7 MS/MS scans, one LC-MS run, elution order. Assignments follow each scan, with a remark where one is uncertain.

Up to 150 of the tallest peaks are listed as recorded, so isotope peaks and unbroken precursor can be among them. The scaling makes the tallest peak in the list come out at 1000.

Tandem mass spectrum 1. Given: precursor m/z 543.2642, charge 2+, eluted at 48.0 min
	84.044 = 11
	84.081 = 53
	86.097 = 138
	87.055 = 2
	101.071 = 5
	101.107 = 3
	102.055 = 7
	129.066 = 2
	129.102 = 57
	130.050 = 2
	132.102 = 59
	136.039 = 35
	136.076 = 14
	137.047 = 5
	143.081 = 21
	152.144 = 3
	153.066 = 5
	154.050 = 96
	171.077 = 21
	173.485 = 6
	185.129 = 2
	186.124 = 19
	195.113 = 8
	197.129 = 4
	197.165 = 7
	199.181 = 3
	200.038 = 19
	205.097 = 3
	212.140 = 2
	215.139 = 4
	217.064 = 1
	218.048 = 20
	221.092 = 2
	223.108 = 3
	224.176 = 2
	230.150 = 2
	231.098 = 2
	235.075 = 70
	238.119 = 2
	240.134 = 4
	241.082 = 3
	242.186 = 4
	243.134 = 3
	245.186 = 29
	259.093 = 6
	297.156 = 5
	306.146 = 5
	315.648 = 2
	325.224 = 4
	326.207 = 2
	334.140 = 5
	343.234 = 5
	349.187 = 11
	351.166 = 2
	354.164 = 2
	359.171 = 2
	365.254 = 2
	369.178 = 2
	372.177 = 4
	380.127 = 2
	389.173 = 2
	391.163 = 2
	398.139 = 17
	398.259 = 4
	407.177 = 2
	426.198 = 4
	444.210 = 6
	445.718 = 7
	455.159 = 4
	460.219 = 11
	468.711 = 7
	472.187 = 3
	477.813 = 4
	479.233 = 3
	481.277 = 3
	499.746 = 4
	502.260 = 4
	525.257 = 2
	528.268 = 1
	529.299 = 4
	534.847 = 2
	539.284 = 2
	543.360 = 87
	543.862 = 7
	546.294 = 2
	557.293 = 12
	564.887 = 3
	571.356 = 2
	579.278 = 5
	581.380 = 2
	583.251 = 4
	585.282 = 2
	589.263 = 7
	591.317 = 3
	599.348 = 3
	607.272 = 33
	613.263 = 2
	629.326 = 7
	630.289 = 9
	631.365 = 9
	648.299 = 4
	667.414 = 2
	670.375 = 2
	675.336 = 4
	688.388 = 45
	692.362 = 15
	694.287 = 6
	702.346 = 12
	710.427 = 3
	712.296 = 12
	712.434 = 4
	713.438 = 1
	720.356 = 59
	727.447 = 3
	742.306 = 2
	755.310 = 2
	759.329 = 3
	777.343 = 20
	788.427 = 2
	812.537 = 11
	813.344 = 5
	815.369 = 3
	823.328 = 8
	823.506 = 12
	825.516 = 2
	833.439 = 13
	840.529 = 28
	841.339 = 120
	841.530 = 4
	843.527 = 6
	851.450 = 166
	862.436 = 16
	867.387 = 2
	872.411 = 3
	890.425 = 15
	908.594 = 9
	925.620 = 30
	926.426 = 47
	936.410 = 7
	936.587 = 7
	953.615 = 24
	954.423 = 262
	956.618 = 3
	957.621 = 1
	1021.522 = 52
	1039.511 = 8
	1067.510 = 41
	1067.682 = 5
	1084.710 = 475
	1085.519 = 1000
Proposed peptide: SM[Oxidation]YGKEELL
P(correct): 99%
Assigned peaks:
- prec, 1085.519
- b8, 954.423
- y7, 851.450
- immonium L/I, 86.097
- b7, 841.339
- b2, 235.075
- y1, 132.102
- immonium K-NH3, 84.081
- a8, 926.426
- y6, 688.388
- y2, 245.186
- b2-CH4SO, 171.077
- b7-CH4SO, 777.343
- b3, 398.139
- b8-CH4SO, 890.425
- immonium Y, 136.076
- y7-H2O, 833.439
- b6, 712.296
- immonium E-H2O, 84.044
- internal YGK, 349.187
- y5, 631.365
- b7-H2O, 823.328
- immonium E, 102.055
- b8-H2O++, 468.711
- b8-H2O, 936.410
- internal GKEE, 444.210
- b6-H2O, 694.287
- b3-CH4SO, 334.140
- a7, 813.344
- internal EEL, 372.177
- b5, 583.251
- y8++, 499.746
- b6-CH4SO, 648.299
- b4, 455.159
- immonium K, 101.107
- internal EEL-H2O, 354.164
- b4-CH4SO, 391.163
- y6-H2O, 670.375
- b3-H2O, 380.127
- b2-H2O, 217.064

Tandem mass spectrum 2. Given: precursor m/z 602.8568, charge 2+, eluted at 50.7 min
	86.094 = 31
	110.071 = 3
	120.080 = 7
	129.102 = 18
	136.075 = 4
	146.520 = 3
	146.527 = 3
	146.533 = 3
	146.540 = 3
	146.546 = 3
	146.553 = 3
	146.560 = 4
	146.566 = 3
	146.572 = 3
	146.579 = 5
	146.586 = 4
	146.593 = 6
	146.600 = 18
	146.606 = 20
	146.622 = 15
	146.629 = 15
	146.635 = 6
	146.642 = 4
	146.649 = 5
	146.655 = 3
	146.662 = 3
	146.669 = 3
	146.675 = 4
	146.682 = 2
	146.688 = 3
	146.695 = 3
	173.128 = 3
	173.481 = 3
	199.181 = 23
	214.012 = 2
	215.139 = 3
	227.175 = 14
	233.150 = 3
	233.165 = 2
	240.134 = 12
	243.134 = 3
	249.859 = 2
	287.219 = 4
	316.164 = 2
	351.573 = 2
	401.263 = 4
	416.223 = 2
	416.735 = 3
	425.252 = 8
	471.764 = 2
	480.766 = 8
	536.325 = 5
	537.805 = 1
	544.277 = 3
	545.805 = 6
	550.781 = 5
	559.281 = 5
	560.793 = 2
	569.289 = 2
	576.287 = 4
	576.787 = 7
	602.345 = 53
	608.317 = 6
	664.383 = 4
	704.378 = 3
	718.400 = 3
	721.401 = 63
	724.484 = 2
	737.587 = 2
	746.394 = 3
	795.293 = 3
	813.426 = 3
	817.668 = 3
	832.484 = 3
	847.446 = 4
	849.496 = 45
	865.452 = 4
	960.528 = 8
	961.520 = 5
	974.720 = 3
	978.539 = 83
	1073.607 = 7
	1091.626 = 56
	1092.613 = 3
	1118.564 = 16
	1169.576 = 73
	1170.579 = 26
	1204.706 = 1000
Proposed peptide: ILEKGQRFTL
P(correct): 55%
Alternative assignments: ILEKVNSRFV - 35%
More than one sequence is compatible with the scan.
Assigned peaks, taking the likeliest candidate:
- prec, 1204.706
- y8, 978.539
- y6, 721.401
- y9, 1091.626
- y7, 849.496
- a2, 199.181
- b2, 227.175
- y7++, 425.252
- y8-H2O, 960.528
- y8-H2O++, 480.766
- immonium F, 120.080
- b9, 1073.607
- y4, 536.325
- y5, 664.383
- y7-NH3++, 416.735
- y6-NH3, 704.378
- y2, 233.150
- y2-H2O, 215.139
- y9-NH3++, 537.805

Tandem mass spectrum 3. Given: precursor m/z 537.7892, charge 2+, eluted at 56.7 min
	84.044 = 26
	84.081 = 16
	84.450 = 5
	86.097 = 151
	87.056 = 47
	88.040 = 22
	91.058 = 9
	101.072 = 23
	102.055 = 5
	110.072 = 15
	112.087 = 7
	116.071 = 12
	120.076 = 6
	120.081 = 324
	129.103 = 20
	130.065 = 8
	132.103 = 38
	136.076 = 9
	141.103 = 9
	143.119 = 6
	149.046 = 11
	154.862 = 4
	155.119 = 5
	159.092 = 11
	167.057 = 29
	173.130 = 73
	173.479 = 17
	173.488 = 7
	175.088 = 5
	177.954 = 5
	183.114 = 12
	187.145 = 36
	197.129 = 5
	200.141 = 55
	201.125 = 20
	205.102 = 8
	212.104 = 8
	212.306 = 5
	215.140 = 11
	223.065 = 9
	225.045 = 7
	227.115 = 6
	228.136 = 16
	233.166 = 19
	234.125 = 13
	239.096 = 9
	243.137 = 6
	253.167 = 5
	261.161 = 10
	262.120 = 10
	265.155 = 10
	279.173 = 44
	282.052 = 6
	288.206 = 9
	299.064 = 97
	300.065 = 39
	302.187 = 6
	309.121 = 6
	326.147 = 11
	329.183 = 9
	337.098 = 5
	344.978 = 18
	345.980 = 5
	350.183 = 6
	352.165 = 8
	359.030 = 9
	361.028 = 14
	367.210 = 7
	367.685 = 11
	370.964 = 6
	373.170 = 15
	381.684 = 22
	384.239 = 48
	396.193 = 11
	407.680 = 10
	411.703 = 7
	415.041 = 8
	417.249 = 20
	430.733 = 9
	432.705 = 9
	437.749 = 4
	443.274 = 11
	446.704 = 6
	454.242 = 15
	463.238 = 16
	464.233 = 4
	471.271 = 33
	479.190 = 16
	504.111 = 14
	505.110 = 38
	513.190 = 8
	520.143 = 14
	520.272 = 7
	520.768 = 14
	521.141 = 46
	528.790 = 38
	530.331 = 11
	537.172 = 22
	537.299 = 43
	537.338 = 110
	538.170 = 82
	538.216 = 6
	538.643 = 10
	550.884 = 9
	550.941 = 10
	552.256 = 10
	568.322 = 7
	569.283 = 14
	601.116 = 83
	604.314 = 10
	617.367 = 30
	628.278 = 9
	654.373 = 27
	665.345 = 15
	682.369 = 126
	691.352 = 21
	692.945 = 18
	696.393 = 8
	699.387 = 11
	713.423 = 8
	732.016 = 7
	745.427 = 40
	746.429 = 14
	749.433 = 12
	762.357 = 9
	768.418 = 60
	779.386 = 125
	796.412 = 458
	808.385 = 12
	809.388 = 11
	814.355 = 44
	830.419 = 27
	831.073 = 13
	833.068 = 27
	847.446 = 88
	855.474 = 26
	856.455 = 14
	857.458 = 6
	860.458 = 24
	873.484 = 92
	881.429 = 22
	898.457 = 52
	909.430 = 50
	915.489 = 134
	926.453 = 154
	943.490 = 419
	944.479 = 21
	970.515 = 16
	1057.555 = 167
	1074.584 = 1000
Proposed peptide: NLRSPNNFL
P(correct): 99%
Assigned peaks:
- prec, 1074.584
- b7, 796.412
- b8, 943.490
- immonium F, 120.081
- b8-NH3, 926.453
- immonium L/I, 86.097
- a8, 915.489
- b6, 682.369
- b7-NH3, 779.386
- y7, 847.446
- a7, 768.418
- a2, 200.141
- b3, 384.239
- a1, 87.056
- y2, 279.173
- prec-H2O++, 528.790
- y1, 132.103
- b4, 471.271
- y7-NH3, 830.419
- a6, 654.373
- y6, 691.352
- b2, 228.136
- b8-H2O++, 463.238
- b6-NH3, 665.345
- b4-NH3, 454.242
- internal NF-CO, 234.125
- internal PNN, 326.147
- a4, 443.274
- internal NF, 262.120
- y5, 604.314
- y2-H2O, 261.161
- internal PN, 212.104
- immonium R-NH3, 112.087
- b3-NH3, 367.210
- b5, 568.322

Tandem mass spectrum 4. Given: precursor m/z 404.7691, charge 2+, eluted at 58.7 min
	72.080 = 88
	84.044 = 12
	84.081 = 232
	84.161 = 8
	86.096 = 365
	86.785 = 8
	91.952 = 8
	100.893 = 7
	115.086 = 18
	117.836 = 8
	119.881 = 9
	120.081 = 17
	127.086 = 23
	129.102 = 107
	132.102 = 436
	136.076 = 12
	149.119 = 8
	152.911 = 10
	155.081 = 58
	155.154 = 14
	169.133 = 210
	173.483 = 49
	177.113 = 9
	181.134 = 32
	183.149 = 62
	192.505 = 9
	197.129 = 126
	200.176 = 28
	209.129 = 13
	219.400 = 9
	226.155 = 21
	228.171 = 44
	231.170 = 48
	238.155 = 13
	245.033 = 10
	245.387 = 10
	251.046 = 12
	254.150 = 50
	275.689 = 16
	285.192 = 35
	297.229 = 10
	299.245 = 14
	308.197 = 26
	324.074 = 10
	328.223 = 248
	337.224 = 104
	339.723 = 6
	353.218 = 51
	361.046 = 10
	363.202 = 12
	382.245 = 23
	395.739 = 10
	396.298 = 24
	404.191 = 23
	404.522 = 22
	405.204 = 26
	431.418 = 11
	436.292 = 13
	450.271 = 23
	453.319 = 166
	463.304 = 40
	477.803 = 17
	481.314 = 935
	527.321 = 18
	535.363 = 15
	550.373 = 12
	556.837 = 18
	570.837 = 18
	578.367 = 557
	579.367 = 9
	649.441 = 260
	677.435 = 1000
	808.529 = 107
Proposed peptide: KVGPVPVL
P(correct): 99%
Assigned peaks:
- b7, 677.435
- b5, 481.314
- b6, 578.367
- y1, 132.102
- immonium L/I, 86.096
- a7, 649.441
- y3, 328.223
- immonium K-NH3, 84.081
- internal PV-CO, 169.133
- a5, 453.319
- internal PV, 197.129
- prec, 808.529
- immonium V, 72.080
- internal GP, 155.081
- internal VGPV, 353.218
- internal VGP, 254.150
- y2, 231.170
- b2, 228.171
- b5-H2O, 463.304
- b3, 285.192
- a2, 200.176
- b4, 382.245
- internal GP-CO, 127.086
- a6, 550.373
- b6 M+1, 579.367

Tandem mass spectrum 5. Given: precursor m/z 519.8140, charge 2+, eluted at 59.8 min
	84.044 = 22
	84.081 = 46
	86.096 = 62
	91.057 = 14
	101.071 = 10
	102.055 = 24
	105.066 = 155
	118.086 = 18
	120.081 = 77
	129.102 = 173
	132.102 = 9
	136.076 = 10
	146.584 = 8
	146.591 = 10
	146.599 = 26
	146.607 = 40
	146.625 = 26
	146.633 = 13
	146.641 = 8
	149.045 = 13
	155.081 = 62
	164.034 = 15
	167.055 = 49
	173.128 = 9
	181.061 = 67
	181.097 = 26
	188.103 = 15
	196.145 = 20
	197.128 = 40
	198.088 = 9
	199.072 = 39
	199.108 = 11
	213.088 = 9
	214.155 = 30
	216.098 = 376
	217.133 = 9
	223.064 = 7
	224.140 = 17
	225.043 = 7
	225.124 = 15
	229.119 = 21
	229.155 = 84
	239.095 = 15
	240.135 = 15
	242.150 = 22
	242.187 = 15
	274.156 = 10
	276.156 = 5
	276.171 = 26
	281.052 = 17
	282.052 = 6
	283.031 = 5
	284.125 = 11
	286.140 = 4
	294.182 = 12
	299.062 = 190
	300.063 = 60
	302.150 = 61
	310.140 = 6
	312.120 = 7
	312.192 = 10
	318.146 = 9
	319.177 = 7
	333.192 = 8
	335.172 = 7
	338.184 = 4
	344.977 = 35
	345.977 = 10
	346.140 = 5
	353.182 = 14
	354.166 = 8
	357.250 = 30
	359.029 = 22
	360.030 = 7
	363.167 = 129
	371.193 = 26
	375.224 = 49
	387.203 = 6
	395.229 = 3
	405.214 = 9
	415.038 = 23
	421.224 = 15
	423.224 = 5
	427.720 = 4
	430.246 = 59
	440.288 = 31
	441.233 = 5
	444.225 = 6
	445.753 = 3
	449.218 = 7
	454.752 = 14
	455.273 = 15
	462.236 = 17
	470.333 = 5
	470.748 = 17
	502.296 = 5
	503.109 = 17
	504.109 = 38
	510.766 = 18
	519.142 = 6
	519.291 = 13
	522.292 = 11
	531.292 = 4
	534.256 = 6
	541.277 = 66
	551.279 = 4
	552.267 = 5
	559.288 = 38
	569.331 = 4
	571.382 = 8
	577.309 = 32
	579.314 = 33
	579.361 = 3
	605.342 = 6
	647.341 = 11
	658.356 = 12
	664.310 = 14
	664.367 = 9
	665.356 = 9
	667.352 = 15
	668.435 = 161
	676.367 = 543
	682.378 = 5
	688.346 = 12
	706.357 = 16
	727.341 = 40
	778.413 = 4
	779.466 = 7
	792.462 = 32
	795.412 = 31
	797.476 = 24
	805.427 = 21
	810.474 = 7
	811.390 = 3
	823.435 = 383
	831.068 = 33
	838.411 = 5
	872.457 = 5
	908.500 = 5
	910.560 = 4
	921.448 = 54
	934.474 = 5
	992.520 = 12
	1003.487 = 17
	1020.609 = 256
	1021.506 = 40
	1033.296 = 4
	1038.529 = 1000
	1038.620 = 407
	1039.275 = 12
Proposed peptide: QLEPTLKPL
P(correct): 90%
Assigned peaks:
- prec, 1038.620
- y6, 668.435
- y2, 229.155
- immonium L/I, 86.096
- immonium K-NH3, 84.081
- b7-H2O, 792.462
- y3, 357.250
- a2, 214.155
- b3, 371.193
- y7, 797.476
- immonium E, 102.055
- immonium E-H2O, 84.044
- b2, 242.150
- b2-H2O, 224.140
- b2-NH3, 225.124
- b3-H2O, 353.182
- a1, 101.071
- b6-NH3, 665.356
- b6-H2O, 664.367
- y1, 132.102
- y5, 571.382
- b3-NH3, 354.166
- b7, 810.474
- y7-H2O, 779.466
- y4, 470.333
- b6, 682.378
- b5-NH3, 552.267
- y8, 910.560
- b5-H2O, 551.279
- b8-NH3++, 445.753

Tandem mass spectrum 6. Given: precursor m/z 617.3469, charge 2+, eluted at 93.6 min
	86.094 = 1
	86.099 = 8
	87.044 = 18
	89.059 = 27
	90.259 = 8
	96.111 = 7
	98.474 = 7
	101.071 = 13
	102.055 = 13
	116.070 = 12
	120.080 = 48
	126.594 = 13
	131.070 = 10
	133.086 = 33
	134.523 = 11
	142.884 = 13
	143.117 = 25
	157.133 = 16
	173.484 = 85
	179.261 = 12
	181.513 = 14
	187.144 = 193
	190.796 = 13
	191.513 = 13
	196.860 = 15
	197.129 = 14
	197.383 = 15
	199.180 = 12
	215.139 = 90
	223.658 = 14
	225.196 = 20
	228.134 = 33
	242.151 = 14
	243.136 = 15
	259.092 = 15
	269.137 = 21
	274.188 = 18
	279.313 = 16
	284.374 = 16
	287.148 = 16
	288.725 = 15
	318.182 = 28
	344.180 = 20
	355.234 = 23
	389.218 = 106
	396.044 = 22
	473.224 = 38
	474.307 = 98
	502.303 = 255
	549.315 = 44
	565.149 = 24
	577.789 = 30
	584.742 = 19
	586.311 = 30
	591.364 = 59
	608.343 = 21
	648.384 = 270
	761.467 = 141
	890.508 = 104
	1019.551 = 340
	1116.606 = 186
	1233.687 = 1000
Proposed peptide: TLEELGGLFRV
P(correct): 99%
Assigned peaks:
- prec, 1233.687
- y9, 1019.551
- y6, 648.384
- a2, 187.144
- b10, 1116.606
- y7, 761.467
- y8, 890.508
- b2, 215.139
- y5, 591.364
- immonium F, 120.080
- b4, 473.224
- internal LGG, 228.134
- b5, 586.311
- internal GLF, 318.182
- prec-H2O++, 608.343
- b3, 344.180
- y2, 274.188
- internal EE, 259.092
- internal LE, 243.136
- b2-H2O, 197.129
- immonium E, 102.055

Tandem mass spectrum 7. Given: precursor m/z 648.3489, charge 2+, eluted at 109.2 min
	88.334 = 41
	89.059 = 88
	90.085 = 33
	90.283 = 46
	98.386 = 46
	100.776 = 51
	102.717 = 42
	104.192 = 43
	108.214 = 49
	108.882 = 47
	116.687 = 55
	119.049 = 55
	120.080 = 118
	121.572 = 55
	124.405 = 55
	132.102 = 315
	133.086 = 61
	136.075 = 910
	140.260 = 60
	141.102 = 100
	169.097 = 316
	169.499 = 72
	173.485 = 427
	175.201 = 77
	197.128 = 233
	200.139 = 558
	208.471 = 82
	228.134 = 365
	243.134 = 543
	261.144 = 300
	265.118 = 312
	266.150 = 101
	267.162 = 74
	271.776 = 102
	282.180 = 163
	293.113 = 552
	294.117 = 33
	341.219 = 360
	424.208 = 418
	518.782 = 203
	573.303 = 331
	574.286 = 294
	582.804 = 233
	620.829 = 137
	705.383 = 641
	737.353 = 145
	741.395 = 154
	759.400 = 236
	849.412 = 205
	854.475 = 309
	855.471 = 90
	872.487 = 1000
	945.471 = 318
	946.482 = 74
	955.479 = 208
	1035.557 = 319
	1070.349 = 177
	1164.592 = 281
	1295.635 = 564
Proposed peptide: NLLSYPAIYEL
P(correct): 99%
Assigned peaks:
- b8, 872.487
- immonium Y, 136.075
- y6, 705.383
- a2, 200.139
- internal YE, 293.113
- y2-H2O, 243.134
- y3, 424.208
- b2, 228.134
- b3, 341.219
- b5-H2O, 573.303
- b9, 1035.557
- internal PA, 169.097
- y1, 132.102
- internal YE-CO, 265.118
- b8-H2O, 854.475
- y2, 261.144
- b5-NH3, 574.286
- b10, 1164.592
- b7, 759.400
- y8, 955.479
- internal PAI, 282.180
- b7-H2O, 741.395
- internal PA-CO, 141.102
- b8-H2O M+1, 855.471
- internal YE M+1, 294.117

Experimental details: Organism of origin: Homo sapiens. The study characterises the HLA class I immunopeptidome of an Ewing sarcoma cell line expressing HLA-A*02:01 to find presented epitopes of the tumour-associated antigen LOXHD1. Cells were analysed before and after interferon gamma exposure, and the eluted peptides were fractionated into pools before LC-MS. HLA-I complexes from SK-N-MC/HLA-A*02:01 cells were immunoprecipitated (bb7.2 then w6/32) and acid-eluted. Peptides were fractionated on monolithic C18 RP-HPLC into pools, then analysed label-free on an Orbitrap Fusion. Conditions of this sample: run type: fraction series; strain: SK-N-MC expressing HLA-A*02:01; material: cells; health: Ewing sarcoma; treatment: untreated; extract: HLA class I peptides (bb7.2 immunoprecipitation); fraction: 1. Proteolytic digestion was not part of the sample preparation. Acquisition instrument: Orbitrap Fusion.